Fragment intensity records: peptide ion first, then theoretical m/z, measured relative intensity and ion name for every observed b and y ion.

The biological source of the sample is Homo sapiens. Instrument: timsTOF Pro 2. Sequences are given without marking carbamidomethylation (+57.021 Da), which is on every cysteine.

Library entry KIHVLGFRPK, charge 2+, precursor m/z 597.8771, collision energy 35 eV
1066.652|442 y9+
953.568|433 y8+
816.509|702 y7+
795.488|442 b7+
717.441|1000 y6+
604.357|212 y5+
591.398|461 b5+
400.267|596 y3+
379.245|529 b3+

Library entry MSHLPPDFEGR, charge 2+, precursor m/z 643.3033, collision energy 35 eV
1154.559|291 y10+
1054.466|85 b9+
930.468|291 y8+
817.384|820 y7+
778.355|581 b7+
720.331|316 y6+
623.278|333 y5+
469.223|684 b4+
356.139|1000 b3+

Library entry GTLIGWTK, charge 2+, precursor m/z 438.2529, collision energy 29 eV
729.393|319 b7+
717.429|471 y6+
604.345|1000 y5+
491.261|536 y4+
434.240|391 y3+
385.245|515 b4+
248.160|536 y2+

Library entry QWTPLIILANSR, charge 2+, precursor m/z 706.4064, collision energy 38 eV
1097.668|463 y10+
996.620|861 y9+
899.567|1000 y8+
673.399|287 y6+
560.315|769 y5+

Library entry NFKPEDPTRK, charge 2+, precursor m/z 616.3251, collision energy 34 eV
1117.600|147 y9+
970.532|853 y8+
842.437|930 y7+
745.384|406 y6+
731.336|329 b6+
616.341|1000 y5+
616.309|762 b5+
501.314|490 y4+
390.214|615 b3+

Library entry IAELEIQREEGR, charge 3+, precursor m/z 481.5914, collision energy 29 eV
887.469|380 y7+
665.341|540 y11++
629.823|1000 y10++
565.302|638 y9++
508.760|601 y8++
490.226|436 y4+

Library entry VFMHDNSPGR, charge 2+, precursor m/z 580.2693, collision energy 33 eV
985.420|426 b9+
913.394|352 y8+
782.354|1000 y7+
645.295|657 y6+
530.268|574 y5+
515.244|389 b4+
416.225|815 y4+
247.144|685 b2+

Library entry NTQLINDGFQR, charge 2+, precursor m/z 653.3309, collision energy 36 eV
1191.612|173 y10+
1090.564|391 y9+
962.505|773 y8+
849.421|1000 y7+
736.337|482 y6+
622.294|854 y5+
507.267|636 y4+
450.246|718 y3+

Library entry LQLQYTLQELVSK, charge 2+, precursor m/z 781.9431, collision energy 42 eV
1321.736|423 y11+
1230.673|387 b10+
1208.652|775 y10+
1117.589|261 b9+
1080.594|1000 y9+
988.546|667 b8+
917.530|802 y8+
816.483|721 y7+
703.398|811 y6+
646.356|414 b5+
575.340|522 y5+
483.293|640 b4+
446.297|585 y4+
355.234|676 b3+
333.213|721 y3+
242.150|766 b2+

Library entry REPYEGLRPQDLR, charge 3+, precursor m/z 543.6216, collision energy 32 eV
736.878|919 y12++
732.331|514 b6+
675.310|559 b5+
671.331|577 b11++
628.341|504 y5+
613.817|585 b10++
501.262|1000 b8++
288.203|387 y2+

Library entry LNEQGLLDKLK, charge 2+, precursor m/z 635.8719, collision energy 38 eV
1157.652|382 y10+
1124.631|274 b10+
1043.609|401 y9+
1011.547|363 b9+
914.567|618 y8+
883.452|236 b8+
786.508|503 y7+
729.487|388 y6+
655.341|261 b6+
616.403|369 y5+
503.319|408 y4+
485.235|567 b4+
388.292|458 y3+
357.177|331 b3+
260.197|1000 y2+
228.134|433 b2+

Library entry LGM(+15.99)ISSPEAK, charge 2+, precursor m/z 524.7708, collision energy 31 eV
935.450|714 y9+
878.429|130 y8+
731.393|545 y7+
618.309|896 y6+
531.277|883 y5+
444.245|883 y4+
431.232|1000 b4+
318.148|831 b3+